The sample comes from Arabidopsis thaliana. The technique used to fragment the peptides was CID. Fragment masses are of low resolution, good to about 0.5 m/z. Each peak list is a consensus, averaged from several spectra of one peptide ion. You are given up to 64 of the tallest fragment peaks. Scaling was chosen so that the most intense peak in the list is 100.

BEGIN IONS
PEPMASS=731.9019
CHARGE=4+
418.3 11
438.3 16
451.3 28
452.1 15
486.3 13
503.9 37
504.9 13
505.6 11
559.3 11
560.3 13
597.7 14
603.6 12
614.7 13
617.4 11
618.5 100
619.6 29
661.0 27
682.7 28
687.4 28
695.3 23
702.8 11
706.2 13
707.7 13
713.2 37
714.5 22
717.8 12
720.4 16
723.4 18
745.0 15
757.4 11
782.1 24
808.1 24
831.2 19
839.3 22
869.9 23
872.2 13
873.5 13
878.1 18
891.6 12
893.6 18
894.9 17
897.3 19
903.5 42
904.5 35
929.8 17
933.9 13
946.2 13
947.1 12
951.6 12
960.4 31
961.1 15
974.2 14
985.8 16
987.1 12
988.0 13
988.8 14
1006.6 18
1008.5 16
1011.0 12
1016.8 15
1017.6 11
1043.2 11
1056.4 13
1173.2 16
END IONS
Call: [iTRAQ8plex]-EC[Carbamidomethyl]VSLLLENGAAVTLQNLDEK[iTRAQ8plex], probability 0.99
Modifications: an iTRAQ 8-plex tag on the N-terminus, carbamidomethylation on C2 and an iTRAQ 8-plex tag on K21 | Monoisotopic mass: 2923.5786 Da | Share of listed intensity explained: 22% | Source protein: Ankyrin repeat domain-containing protein 2A (AKR2A, Q9SAR5) | Residues the ladder does not order: E1-L5, N9-V13, T14-L18
Fragment matches:
ion	m/z
y1	451.3
b6^2+	503.9
y3	695.3
b13^2+	831.2
y13^2+	839.3
b5	893.6
y14^2+	903.5
y15^2+	960.4
b6	1006.6
y16^2+	1016.8
b19^2+	1173.2